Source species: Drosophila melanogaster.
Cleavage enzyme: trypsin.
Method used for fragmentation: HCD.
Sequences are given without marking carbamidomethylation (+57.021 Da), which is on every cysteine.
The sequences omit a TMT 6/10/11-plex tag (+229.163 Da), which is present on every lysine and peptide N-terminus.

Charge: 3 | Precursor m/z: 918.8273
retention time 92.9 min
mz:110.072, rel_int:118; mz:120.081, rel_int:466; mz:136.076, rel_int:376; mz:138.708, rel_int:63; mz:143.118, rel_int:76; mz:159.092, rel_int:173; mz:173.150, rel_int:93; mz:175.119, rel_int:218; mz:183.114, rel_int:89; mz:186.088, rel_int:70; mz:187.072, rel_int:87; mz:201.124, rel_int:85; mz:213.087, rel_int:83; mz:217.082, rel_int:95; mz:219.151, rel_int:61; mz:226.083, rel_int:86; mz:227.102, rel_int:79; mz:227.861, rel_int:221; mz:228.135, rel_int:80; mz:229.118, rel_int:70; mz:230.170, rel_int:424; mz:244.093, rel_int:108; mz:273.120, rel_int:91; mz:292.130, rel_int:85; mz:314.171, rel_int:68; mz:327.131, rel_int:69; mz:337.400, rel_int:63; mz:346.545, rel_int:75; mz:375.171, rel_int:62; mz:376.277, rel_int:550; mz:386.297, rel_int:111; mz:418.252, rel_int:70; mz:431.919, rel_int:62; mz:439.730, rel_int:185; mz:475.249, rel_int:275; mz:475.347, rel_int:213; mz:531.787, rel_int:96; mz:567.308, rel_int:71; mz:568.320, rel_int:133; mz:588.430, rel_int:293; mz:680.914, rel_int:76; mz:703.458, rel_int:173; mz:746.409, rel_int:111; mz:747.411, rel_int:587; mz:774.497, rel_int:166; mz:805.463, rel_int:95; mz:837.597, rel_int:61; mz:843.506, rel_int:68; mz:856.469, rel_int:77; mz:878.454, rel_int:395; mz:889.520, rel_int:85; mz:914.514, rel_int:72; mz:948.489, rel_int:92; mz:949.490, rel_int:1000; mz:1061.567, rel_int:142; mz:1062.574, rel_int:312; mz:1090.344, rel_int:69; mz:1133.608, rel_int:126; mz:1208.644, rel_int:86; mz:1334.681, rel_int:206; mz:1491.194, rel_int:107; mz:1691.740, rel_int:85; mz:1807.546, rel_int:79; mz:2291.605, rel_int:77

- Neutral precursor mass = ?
  In daltons, 2753.460, from (m/z − 1.00728) × 3.

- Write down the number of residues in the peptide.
  23 residues long.

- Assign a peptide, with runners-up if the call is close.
  1. STLTDMAIASGGIVFGDDADLVK: 99%

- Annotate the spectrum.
  y(1) 376.277, y(2) 475.347, y(3) 588.430, y(4) 703.458, y(5) 774.497, y(6) 889.520, y(8) 1061.567, y(9) 1208.644, b(2) 418.252, b(5) 747.411, b(6) 878.454, b(7) 949.490, b(8) 1062.574, b(9) 1133.608, b(12) 1334.681, int. DA 187.072, int. DL-CO 201.124, int. TD 217.082, int. GGI 228.135, int. DL 229.118, int. ASGG 273.120, Imm-F 120.081, whole tag 230.170

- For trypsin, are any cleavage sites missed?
  Missed cleavages: none.

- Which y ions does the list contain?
  y1, y2, y3, y4, y5, y6, y8 and y9.

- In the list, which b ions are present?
  b2, b5, b6, b7, b8, b9 and b12.